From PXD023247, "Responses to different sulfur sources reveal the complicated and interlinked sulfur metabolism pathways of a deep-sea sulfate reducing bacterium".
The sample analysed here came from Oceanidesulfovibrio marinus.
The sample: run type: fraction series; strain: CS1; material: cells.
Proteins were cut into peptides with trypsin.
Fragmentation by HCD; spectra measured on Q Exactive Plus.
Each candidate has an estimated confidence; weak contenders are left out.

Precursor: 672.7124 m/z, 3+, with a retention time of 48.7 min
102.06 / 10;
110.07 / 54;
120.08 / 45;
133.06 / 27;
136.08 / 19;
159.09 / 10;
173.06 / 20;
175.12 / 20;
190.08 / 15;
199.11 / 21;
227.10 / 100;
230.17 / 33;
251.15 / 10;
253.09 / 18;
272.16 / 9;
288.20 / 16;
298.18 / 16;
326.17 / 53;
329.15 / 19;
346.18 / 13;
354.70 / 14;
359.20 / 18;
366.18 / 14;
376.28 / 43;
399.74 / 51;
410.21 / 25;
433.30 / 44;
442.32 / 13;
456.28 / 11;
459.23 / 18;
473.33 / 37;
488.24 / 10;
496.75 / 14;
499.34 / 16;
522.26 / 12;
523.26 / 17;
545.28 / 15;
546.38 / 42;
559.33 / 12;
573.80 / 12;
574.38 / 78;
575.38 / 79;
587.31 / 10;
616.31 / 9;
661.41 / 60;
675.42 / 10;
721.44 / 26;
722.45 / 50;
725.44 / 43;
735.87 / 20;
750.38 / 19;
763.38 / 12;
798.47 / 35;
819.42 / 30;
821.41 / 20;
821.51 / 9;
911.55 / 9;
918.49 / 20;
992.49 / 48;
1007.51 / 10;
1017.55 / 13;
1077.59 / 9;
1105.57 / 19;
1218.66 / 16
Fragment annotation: 376.28 y1 | 433.30 y2 | 546.38 y3 | 661.41 y4 | 798.47 y5 | 399.74 y5++ | 911.55 y6 | 456.28 y6++ | 545.28 b3 | 616.31 b4 | 763.38 b5 | 992.49 b8 | 1105.57 b9 | 1218.66 b10 | 735.87 b12++ | 366.18 int(LHD) | 102.06 E immonium | 110.07 H immonium | 120.08 F immonium | 230.17 whole tag
Candidate peptides: {"(+229.16)-AEDAFTAGILHDIGK(+229.16)": "99%"}
Modifications: a TMT 6/10/11-plex tag on the N-terminus and a TMT 6/10/11-plex tag on K15
Formula: C85[13C]8H148N20[15N]2O27
Calculated mass: 2015.1093 Da
Mass error: +3.0 ppm
Explained intensity: 37%
Bond coverage: 10 of 14
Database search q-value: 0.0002
Order not shown by the fragments: A1-D3, T6-G8